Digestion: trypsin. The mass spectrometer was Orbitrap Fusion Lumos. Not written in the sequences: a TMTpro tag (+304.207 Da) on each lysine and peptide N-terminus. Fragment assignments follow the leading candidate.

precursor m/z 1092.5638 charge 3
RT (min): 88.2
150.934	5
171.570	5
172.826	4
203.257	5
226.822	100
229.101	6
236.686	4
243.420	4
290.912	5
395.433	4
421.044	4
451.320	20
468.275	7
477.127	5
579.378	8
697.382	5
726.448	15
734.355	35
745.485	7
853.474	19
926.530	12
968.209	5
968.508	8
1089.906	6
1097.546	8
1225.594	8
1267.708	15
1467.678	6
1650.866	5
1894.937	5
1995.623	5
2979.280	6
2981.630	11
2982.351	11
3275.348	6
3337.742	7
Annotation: {"y1": 451.320, "b1": 468.275, "y2": 579.378, "b3": 697.382, "y3": 726.448, "b5": 853.474, "y5": 926.530, "b6": 968.508, "b7": 1097.546, "b8": 1225.594, "y8": 1267.708, "b11": 1467.678}
Interpretation: YTQGVDEQGNAIDVVDPMLAEFQK [very strong]
Intensity explained: 33%; Neutral mass: 3274.670 Da; Residues whose order the peaks leave open: T2-Q3, G4-V5, G9-A11, I12-D16, P17-L19, A20-E21